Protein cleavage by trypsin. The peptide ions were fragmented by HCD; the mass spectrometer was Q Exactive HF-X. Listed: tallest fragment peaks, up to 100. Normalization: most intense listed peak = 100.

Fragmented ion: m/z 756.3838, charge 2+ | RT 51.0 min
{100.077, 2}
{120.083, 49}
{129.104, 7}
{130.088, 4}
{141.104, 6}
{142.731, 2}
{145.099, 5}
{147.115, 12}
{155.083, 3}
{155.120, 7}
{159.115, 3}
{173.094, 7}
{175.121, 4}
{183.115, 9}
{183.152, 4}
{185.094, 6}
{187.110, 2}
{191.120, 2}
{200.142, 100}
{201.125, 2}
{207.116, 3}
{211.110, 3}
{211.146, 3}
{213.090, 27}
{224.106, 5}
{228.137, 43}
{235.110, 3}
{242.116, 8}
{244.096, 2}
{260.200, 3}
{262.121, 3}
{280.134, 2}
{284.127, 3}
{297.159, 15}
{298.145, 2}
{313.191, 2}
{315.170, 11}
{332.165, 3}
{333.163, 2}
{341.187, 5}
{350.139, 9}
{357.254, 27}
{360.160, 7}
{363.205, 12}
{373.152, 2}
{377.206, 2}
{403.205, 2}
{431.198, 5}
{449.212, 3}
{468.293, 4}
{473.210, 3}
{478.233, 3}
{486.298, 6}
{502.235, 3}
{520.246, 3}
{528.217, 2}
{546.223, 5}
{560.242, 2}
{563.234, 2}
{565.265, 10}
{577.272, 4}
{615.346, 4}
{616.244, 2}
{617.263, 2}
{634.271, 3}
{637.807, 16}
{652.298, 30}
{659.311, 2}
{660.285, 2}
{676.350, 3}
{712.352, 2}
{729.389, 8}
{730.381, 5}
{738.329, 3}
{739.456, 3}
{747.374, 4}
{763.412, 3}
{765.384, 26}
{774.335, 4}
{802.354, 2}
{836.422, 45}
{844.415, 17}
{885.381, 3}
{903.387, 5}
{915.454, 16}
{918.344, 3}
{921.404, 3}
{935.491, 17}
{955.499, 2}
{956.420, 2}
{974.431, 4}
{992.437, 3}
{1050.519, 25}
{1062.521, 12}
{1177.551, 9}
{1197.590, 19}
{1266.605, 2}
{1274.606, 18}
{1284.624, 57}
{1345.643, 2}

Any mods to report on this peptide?
The answer is no.

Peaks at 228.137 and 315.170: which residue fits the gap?
For a gap of 87.033, the match is serine (S), with residue mass 87.032.

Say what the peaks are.
120.083 imm. F
175.121 y1
183.115 internal IS-H2O
200.142 a2
201.125 internal IS
207.116 internal SF-CO
211.110 b2-NH3
228.137 b2
235.110 internal SF
297.159 b3-H2O
298.145 b3-NH3
315.170 b3
350.139 internal SFD
363.205 y3
449.212 internal SFDV
478.233 y4
560.242 b5-NH3
565.265 y5
577.272 b5
652.298 y6
659.311 b6-NH3
747.374 b7
765.384 y7
836.422 y8
935.491 y9
1050.519 y10
1197.590 y11
1266.605 y12-H2O
1284.624 y12

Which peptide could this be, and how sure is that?
NISFDVALSSDTSR, probability 0.99
Probably co-isolated: ATSVGDEGGFAPDFADNEEPLK, 3+, precursor 756.02. Ions: y1 147.115, b2 173.094, y2 260.200, y3 357.254, y4 486.298, y5 615.346, y6 729.389, b9 774.335, y7 844.415, y8 915.454, b10 921.404, y9 1062.521, y10 1177.551, y11 1274.606, y12 1345.643